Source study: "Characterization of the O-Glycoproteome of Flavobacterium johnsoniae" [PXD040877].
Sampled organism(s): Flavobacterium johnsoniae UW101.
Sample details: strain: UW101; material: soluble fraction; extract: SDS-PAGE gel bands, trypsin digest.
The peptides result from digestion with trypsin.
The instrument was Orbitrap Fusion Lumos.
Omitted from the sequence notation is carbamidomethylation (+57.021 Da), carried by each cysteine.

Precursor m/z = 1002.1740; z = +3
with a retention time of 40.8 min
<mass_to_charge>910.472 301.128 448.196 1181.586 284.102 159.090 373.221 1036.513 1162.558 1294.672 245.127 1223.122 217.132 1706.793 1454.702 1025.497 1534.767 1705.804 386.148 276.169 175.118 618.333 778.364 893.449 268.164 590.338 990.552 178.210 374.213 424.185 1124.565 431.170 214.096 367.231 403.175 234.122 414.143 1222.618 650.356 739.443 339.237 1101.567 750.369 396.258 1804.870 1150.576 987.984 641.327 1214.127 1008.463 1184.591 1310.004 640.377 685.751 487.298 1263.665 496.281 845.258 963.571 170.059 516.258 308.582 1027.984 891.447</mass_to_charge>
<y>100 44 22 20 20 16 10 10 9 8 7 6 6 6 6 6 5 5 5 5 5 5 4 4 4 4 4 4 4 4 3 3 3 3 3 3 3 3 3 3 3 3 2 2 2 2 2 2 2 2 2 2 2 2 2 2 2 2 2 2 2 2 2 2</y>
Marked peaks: 175.12 is y1 +R; 374.21 is y3 +AQ; 487.30 is y4 +L; 650.36 is y5 +Y; 910.47 is y7 +PY; 1025.50 is y8 +D; 1124.57 is y9 +V; 1181.59 is y10 +G; 1294.67 is y11 +I; 1454.70 is y12 +C; 1705.80 is y15 +GGH; 1804.87 is y16 +V; 987.98 is y18++ +GL; 1036.51 is y19++ +P; 1222.62 is y22++ +PFK; 301.13 is b2 +WN; 448.20 is b3 +F; 893.45 is y7-NH3; 1008.46 is y8-NH3; 284.10 is b2-NH3; 431.17 is b3-NH3; 217.13 is int PF-CO; 245.13 is int PF; 268.16 is int PGL; 276.17 is int FK; 367.23 is int PGLV; 373.22 is int PFK; 396.26 is int KPGL; 424.19 is int PYY; 640.38 is int PFKPGL; 159.09 is imm(W); 1223.12 is y22++ isotope; 1706.79 is y15 isotope
Top candidate: WNFLPFKPGLVGGHCIGVDPYYLAQR [very strong]
Modified residues: only the fixed ones | Theoretical neutral mass: 3003.5218 Da | Cleavages seen: 17 of 25 | Protein: UDP-glucose/GDP-mannose dehydrogenase (Fjoh_0356, A5FN34) | Residues: 255-280 | Observed mass: 3003.500 Da